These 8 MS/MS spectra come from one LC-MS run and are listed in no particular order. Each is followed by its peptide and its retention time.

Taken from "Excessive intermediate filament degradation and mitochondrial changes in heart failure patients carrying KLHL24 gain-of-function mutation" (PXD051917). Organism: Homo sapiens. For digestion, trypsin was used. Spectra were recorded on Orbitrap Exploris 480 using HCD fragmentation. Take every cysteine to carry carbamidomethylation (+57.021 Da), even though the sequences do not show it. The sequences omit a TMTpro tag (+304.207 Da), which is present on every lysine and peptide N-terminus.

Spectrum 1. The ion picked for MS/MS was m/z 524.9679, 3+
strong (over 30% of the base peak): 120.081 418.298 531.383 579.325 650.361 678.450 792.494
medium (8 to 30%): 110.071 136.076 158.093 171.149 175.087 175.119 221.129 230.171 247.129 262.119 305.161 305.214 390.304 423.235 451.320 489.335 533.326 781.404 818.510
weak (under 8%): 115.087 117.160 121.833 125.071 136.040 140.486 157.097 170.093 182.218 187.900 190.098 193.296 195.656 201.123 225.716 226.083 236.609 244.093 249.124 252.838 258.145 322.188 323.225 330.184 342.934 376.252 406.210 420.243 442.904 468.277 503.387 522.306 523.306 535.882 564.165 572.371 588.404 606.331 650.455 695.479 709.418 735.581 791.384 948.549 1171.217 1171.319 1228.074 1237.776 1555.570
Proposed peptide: LLFNMAGVTFR (very strong, 99%)
Peaks accounted for: 120.081: imm(F); 157.097: int(GV); 158.093: y(1)-17; 175.119: y(1); 201.123: int(VT); 221.129: int(TF-28); 249.124: int(TF); 258.145: int(GVT); 262.119: int(FN); 305.161: y(2)-17; 305.214: cleaved tag; 322.188: y(2); 390.304: a(1); 406.210: y(3)-17; 418.298: b(1); 423.235: y(3); 503.387: a(2); 522.306: y(4); 531.383: b(2); 579.325: y(5); 650.361: y(6); 650.455: a(3); 678.450: b(3); 781.404: y(7); 792.494: b(4)
tR = 129.7 min

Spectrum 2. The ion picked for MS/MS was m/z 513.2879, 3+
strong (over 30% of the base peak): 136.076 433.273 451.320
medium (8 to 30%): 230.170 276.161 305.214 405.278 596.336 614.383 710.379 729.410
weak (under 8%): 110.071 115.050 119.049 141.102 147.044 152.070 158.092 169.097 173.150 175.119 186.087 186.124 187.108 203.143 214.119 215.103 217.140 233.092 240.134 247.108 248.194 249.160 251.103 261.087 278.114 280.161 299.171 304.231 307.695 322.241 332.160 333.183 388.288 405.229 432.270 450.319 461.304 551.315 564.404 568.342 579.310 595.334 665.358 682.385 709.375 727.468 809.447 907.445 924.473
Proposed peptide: QYNVDYK (very strong, 99%)
Peaks accounted for: 136.076: imm(Y); 186.124: int(NV-28); 187.108: int(VD-28); 214.119: int(NV); 215.103: int(VD); 278.114: int(YN); 305.214: cleaved tag; 307.695: y(2)^2; 405.278: a(1); 433.273: b(1); 451.320: y(1); 568.342: a(2); 579.310: b(2)-17; 596.336: b(2); 614.383: y(2); 682.385: a(3); 710.379: b(3); 729.410: y(3); 809.447: b(4); 907.445: b(5)-17; 924.473: b(5)
tR = 73.1 min

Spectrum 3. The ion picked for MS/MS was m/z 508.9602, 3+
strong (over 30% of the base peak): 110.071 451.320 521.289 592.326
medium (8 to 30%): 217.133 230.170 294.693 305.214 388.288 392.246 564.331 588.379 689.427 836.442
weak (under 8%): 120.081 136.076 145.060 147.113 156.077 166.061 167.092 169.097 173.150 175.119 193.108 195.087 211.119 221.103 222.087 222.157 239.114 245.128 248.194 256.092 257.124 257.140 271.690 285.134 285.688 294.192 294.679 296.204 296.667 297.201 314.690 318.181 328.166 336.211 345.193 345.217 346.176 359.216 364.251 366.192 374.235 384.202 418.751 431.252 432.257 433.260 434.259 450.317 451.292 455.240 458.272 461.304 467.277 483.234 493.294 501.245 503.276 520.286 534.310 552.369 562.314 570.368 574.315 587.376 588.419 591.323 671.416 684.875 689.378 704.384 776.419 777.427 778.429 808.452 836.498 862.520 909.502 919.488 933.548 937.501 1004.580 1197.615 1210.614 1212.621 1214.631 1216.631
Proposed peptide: SEAPFTHK (very strong, 99%)
Peaks accounted for: 110.071: imm(H); 120.081: imm(F); 169.097: int(AP); 211.119: int(TH-28); 217.133: int(PF-28); 221.103: int(TH-18); 239.114: int(TH); 245.128: int(PF); 294.693: y(2)^2; 305.214: cleaved tag; 328.166: int(PFT-18); 336.211: y(3)-18^2; 345.217: y(3)^2; 346.176: int(PFT); 364.251: a(1); 392.246: b(1); 418.751: y(4)^2; 451.320: y(1); 458.272: y(5)-18^2; 467.277: y(5)^2; 483.234: int(PFTH); 493.294: a(2); 521.289: b(2); 564.331: a(3); 570.368: y(2)-18; 574.315: b(3)-18; 588.379: y(2); 592.326: b(3); 671.416: y(3)-18; 689.378: b(4); 689.427: y(3); 808.452: a(5); 836.442: b(5); 836.498: y(4); 909.502: a(6); 919.488: b(6)-18; 933.548: y(5); 937.501: b(6); 1004.580: y(6)
tR = 65.9 min

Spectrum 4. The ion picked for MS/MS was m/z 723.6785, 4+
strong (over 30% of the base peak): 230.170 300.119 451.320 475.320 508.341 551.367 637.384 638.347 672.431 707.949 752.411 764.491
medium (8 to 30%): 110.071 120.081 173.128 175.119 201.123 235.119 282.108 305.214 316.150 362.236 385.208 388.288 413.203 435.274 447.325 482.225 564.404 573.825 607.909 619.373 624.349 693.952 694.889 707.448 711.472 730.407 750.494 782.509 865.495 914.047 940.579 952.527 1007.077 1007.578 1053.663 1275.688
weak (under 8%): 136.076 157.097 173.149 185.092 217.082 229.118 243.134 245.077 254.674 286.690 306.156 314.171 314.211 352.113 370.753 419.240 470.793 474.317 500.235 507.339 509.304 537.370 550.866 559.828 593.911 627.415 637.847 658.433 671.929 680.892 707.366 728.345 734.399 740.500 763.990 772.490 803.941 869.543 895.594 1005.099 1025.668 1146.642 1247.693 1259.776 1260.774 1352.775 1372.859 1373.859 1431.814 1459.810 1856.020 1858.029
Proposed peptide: GIPPKIEALPSDISIDEGK (very strong, 99%)
Peaks accounted for: 157.097: int(PS-28); 173.128: int(IS-28); 185.092: int(PS); 201.123: int(IS); 217.082: int(DE-28); 229.118: int(DI); 243.134: int(IE); 245.077: int(DE); 254.674: y(2)^2; 282.108: int(PSD-18); 300.119: int(PSD); 305.214: cleaved tag; 314.171: int(IEA); 316.150: int(SDI); 362.236: b(1); 413.203: int(LPSD); 447.325: a(2); 451.320: y(1); 475.320: b(2); 500.235: int(PSDIS); 508.341: y(2); 551.367: b(5)^2; 607.909: b(6)^2; 619.373: y(3)-18; 627.415: int(PPK); 637.384: y(3); 672.431: b(7)^2; 707.949: b(8)^2; 730.407: y(11)-18^2; 734.399: y(4)-18; 740.500: int(IPPK); 752.411: y(4); 764.491: b(9)^2; 772.490: int(PKIE); 865.495: y(5); 869.543: int(PPKIE); 914.047: b(12)^2; 940.579: int(PPKIEA); 952.527: y(6); 1005.099: b(14)-18^2
Probably mixed in: RIESLNEEIAFLK (3+, m/z 724.10): 564.404: y(2); 711.472: y(3); 782.509: y(4); 895.594: y(5); 1146.642: b(7); 1275.688: b(8); 1459.810: b(10)
tR = 111.5 min

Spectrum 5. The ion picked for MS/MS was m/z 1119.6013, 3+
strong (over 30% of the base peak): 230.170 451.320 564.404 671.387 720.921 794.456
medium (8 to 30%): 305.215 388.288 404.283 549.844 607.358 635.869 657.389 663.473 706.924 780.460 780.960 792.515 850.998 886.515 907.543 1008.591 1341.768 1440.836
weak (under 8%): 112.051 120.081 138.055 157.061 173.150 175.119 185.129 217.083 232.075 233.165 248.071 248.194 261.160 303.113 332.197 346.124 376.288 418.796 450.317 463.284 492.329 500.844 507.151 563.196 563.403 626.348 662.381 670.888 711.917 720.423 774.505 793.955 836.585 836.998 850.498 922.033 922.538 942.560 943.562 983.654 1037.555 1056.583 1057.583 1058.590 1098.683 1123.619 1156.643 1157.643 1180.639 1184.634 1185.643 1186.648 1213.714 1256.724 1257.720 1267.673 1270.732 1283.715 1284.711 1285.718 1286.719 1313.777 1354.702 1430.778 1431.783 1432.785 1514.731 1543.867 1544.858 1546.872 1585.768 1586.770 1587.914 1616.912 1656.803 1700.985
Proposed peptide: VKFDDGAVFLAACSSGDTDEVLK (very strong, 99%)
Peaks accounted for: 120.081: imm(F); 185.129: int(LA); 217.083: int(DT); 232.075: int(AC); 233.165: int(FL-28); 248.071: int(CS); 261.160: int(FL); 303.113: int(AAC); 305.215: cleaved tag; 332.197: int(FLA); 346.124: int(TDE); 376.288: a(1); 404.283: b(1); 418.796: b(2)^2; 451.320: y(1); 492.329: b(3)^2; 549.844: b(4)^2; 564.404: y(2); 607.358: b(5)^2; 635.869: b(6)^2; 662.381: b(7)-18^2; 663.473: y(3); 671.387: b(7)^2; 711.917: b(8)-18^2; 720.921: b(8)^2; 774.505: y(4)-18; 792.515: y(4); 794.456: b(9)^2; 836.585: b(2); 850.998: b(10)^2; 886.515: b(11)^2; 907.543: y(5); 922.033: b(12)^2; 922.538: b(12)^2 isotope; 983.654: b(3); 1008.591: y(6); 1098.683: b(4); 1123.619: y(7); 1180.639: y(8); 1213.714: b(5); 1267.673: y(9); 1270.732: b(6); 1313.777: a(7); 1341.768: b(7); 1354.702: y(10); 1440.836: b(8); 1514.731: y(11); 1585.768: y(12); 1586.770: y(12) isotope; 1587.914: b(9); 1656.803: y(13); 1700.985: b(10)
tR = 116.0 min

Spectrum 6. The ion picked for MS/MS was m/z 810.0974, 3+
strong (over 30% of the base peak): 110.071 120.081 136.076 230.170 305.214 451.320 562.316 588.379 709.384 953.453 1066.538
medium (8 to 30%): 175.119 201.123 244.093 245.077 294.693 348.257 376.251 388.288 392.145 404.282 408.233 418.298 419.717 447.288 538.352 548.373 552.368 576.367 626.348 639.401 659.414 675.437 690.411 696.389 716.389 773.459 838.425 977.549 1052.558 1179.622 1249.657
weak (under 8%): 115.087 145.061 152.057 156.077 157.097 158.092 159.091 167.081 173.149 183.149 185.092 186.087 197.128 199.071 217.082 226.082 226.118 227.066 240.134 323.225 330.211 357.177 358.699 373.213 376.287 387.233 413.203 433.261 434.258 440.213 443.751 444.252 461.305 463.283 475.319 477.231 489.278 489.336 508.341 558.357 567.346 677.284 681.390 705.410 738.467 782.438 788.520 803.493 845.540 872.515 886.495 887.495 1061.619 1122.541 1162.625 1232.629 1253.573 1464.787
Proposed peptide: AADFEDLLSGQGFNAHK (very strong, 99%)
Peaks accounted for: 110.071: imm(H); 120.081: imm(F); 145.061: int(SG); 158.092: int(GQ-28); 186.087: int(GQ); 201.123: int(LS); 217.082: int(ED-28); 227.066: int(ED-18); 245.077: int(ED); 294.693: y(2)^2; 305.214: cleaved tag; 330.211: y(3)^2; 348.257: a(1); 376.251: b(1); 387.233: y(4)^2; 392.145: int(DFE); 447.288: b(2); 451.320: y(1); 489.278: y(6)^2; 562.316: b(3); 588.379: y(2); 659.414: y(3); 681.390: a(4); 709.384: b(4); 773.459: y(4); 838.425: b(5); 953.453: b(6); 977.549: y(6); 1066.538: b(7); 1162.625: y(8); 1179.622: b(8); 1232.629: y(9)-17; 1249.657: y(9)
tR = 112.9 min

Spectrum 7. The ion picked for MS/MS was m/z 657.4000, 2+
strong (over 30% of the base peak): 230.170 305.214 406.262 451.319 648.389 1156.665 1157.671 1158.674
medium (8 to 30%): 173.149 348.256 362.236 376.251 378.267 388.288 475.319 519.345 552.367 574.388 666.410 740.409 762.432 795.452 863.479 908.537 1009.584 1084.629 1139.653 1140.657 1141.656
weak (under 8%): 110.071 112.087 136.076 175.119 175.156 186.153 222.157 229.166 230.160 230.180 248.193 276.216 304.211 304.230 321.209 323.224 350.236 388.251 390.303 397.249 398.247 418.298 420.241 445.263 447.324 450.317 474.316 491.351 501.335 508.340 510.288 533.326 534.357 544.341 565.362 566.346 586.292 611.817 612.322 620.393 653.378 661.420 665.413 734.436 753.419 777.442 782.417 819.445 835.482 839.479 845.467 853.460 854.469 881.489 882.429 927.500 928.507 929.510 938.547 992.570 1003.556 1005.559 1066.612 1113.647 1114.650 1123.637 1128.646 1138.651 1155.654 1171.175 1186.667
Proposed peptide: AVVSSDK (very strong, 99%)
Peaks accounted for: 305.214: cleaved tag; 348.256: a(1); 376.251: b(1); 420.241: y(5)^2; 447.324: a(2); 451.319: y(1); 475.319: b(2); 566.346: y(2); 574.388: b(3); 648.389: prec-18^2; 653.378: y(3); 661.420: b(4); 740.409: y(4); 835.482: a(6); 839.479: y(5); 845.467: b(6)-18; 863.479: b(6); 938.547: y(6)
tR = 62.7 min

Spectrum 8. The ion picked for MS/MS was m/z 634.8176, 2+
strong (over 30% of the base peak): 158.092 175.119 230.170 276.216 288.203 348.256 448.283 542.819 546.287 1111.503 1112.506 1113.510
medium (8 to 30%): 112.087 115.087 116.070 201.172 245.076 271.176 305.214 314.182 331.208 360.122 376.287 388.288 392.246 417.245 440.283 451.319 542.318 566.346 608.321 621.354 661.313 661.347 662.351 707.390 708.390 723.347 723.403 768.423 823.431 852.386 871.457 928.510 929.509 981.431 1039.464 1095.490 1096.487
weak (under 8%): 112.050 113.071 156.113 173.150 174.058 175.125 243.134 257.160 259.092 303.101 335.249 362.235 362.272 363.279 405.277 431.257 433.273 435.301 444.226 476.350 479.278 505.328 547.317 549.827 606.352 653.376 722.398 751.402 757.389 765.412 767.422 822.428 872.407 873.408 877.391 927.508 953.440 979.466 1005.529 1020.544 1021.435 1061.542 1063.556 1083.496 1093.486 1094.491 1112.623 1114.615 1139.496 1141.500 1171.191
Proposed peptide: SSEDEELR (very strong, 99%)
Peaks accounted for: 112.087: imm(R-17); 158.092: y(1)-17; 175.119: y(1); 271.176: y(2)-17; 288.203: y(2); 305.214: cleaved tag; 392.246: b(1); 417.245: y(3); 479.278: b(2); 546.287: y(4); 608.321: b(3); 661.313: y(5); 723.347: b(4); 852.386: b(5); 877.391: y(7); 953.440: a(6); 981.431: b(6)
tR = 48.8 min